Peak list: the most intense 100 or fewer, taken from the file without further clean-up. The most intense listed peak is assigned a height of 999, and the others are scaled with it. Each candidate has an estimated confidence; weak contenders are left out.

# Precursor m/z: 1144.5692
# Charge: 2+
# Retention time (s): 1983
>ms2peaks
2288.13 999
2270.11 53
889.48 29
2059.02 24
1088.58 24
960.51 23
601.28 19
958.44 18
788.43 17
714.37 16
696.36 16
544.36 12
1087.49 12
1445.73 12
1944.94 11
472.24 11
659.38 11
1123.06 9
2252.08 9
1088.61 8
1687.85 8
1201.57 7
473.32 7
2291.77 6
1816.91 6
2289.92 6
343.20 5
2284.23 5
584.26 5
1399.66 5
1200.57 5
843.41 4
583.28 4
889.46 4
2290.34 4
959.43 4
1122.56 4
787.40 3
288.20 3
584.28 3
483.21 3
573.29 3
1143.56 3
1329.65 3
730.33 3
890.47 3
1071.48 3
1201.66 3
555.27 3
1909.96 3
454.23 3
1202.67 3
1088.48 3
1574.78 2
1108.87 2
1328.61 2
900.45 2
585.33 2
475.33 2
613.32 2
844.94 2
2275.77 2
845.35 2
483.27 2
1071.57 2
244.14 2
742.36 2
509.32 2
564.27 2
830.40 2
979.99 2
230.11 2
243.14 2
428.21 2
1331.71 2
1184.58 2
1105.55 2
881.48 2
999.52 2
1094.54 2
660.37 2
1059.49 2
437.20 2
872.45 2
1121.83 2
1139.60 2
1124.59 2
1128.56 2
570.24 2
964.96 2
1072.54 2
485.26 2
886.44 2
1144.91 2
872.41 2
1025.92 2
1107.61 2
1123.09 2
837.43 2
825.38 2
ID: TQLEELEDELQATEDAK(cam)LR (more likely than not, 70%) or other (less likely, 30%)
Peaks accounted for:
precursor: 2288.13
y7: 889.48
y17: 2059.02
y9: 1088.58
y8: 960.51
b5: 601.28
b8: 958.44
y6: 788.43
b6: 714.37
b6-18: 696.36
y4: 544.36
b9: 1087.49
y12: 1445.73
b4: 472.24
y5: 659.38
y14: 1687.85
b10 isotope: 1201.57
y3: 473.32
y15: 1816.91
b3: 343.20
b5-17: 584.26
b12: 1399.66
b10: 1200.57
b7: 843.41
b5-18: 583.28
y2: 288.20
b5-18 isotope: 584.28
a5: 573.29
y10: 1201.66
b4-18: 454.23
y10 isotope: 1202.67
b9 isotope: 1088.48
y13: 1574.78
b11: 1328.61
y15-17(2+): 900.45
a9: 1059.49
y7-17: 872.45
y16-17(2+): 964.96

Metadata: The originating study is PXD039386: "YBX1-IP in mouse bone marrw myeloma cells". Source organism: Mus musculus. Conditions of this sample: material: bone marrow myeloma cells; treatment: immunoprecipitation with anti-YBX1 antibody; extract: YBX1 immunoprecipitate, in-gel trypsin digest. Digestion: trypsin. Instrument: Q Exactive HF (fragmentation by CID).